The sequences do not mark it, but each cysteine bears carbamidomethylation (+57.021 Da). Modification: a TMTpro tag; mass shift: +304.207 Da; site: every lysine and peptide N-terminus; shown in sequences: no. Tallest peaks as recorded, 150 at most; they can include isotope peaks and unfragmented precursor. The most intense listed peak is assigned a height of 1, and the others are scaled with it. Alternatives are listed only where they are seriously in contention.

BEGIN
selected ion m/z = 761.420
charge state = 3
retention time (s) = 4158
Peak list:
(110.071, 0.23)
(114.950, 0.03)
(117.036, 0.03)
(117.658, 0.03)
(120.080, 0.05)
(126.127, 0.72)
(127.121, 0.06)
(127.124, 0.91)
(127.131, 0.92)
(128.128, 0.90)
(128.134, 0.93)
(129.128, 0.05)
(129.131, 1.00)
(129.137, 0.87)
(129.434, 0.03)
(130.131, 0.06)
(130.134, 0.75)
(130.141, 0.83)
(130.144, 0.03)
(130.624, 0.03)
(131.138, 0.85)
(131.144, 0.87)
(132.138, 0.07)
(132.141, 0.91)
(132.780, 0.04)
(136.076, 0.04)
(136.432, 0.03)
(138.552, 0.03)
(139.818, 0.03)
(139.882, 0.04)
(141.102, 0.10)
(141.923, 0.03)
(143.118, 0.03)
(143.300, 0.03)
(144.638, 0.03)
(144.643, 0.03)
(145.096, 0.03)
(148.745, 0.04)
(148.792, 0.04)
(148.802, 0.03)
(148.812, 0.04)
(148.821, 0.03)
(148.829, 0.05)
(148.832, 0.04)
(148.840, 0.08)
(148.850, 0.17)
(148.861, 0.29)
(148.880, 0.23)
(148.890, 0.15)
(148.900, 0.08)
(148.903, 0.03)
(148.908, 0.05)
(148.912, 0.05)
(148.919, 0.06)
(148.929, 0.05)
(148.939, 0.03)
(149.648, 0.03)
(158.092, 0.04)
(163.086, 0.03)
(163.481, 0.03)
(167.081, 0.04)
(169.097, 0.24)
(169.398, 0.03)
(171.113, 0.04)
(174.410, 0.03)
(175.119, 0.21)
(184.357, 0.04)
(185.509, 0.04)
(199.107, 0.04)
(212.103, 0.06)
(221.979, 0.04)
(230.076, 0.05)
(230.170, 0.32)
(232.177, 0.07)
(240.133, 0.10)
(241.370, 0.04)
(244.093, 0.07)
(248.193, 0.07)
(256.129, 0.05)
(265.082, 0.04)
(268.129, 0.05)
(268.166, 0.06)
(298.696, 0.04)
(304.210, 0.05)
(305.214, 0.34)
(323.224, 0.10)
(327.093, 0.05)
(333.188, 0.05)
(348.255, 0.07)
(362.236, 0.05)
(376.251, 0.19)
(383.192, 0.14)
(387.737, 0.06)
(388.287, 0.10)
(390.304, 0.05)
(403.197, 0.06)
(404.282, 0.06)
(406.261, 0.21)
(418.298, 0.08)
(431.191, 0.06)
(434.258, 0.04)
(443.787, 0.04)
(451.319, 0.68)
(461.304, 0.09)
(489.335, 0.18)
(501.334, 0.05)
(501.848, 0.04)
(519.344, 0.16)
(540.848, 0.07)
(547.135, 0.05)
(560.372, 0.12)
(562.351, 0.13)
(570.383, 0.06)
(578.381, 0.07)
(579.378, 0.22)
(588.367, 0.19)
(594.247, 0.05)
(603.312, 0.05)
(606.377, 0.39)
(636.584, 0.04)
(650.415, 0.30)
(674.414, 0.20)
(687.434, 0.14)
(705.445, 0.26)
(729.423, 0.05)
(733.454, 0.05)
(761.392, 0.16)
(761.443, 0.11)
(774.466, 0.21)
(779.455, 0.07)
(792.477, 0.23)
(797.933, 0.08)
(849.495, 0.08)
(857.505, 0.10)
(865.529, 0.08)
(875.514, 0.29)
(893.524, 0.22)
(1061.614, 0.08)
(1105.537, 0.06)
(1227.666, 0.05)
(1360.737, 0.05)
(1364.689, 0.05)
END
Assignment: TLSVSTPAVDNNEAQK (confidence 0.99)
Matched intensity: 69%
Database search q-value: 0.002
Organism: Mus musculus
Observed mass: 2281.238 Da
Annotation: 126.127 -> tag reporter; 127.121 -> tag reporter; 127.124 -> tag reporter; 127.131 -> tag reporter; 128.128 -> tag reporter; 128.134 -> tag reporter; 129.128 -> tag reporter; 129.131 -> tag reporter; 129.137 -> tag reporter; 130.131 -> tag reporter; 130.134 -> tag reporter; 130.141 -> tag reporter; 130.144 -> tag reporter; 131.138 -> tag reporter; 131.144 -> tag reporter; 132.138 -> tag reporter; 132.141 -> tag reporter; 268.166 -> internal PAV; 305.214 -> whole tag; 383.192 -> internal PAVD; 406.261 -> b1; 451.319 -> y1; 501.334 -> b2-H2O; 519.344 -> b2; 562.351 -> y2-NH3; 578.381 -> a3; 579.378 -> y2; 588.367 -> b3-H2O; 606.377 -> b3; 650.415 -> y3; 687.434 -> b4-H2O; 705.445 -> b4; 761.443 -> y4-H2O; 774.466 -> b5-H2O; 779.455 -> y4; 792.477 -> b5; 865.529 -> a6; 875.514 -> b6-H2O; 893.524 -> b6; 1061.614 -> b8; 1105.537 -> y7-NH3

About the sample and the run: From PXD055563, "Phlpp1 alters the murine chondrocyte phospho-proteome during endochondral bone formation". The origin of the sample is Mus musculus. The proteins had been digested by trypsin. Which instrument? Orbitrap Fusion Lumos.